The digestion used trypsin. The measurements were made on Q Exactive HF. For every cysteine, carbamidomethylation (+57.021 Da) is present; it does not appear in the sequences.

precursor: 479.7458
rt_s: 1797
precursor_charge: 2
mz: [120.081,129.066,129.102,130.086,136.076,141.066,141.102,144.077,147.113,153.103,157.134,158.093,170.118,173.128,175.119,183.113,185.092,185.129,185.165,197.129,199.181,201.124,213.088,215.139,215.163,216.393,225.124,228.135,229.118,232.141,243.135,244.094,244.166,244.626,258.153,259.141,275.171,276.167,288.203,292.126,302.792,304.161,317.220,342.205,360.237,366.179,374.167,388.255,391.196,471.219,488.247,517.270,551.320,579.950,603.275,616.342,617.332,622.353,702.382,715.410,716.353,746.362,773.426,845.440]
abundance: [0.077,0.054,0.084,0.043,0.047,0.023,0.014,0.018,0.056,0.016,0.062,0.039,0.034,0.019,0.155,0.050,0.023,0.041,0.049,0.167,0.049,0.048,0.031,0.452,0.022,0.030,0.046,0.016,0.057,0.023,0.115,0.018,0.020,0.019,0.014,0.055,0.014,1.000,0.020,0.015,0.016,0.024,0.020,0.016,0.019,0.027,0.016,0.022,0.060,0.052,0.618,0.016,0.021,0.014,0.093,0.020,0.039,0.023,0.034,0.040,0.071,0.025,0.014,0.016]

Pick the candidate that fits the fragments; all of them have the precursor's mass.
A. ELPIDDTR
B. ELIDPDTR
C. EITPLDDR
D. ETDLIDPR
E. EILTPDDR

B

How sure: 99%
Explained peaks: y1-NH3 = 158.093, y1 = 175.119, int. DP-CO = 185.092, int. ID-CO = 201.124, int. DP = 213.088, a2 = 215.139, b2-H2O = 225.124, int. ID = 229.118, b2 = 243.135, y4^2 = 244.626, y2-H2O = 258.153, y2-NH3 = 259.141, y2 = 276.167, int. LID = 342.205, y3-NH3 = 374.167, y3 = 391.196, y4-NH3 = 471.219, y4 = 488.247, y5 = 603.275, y6 = 716.353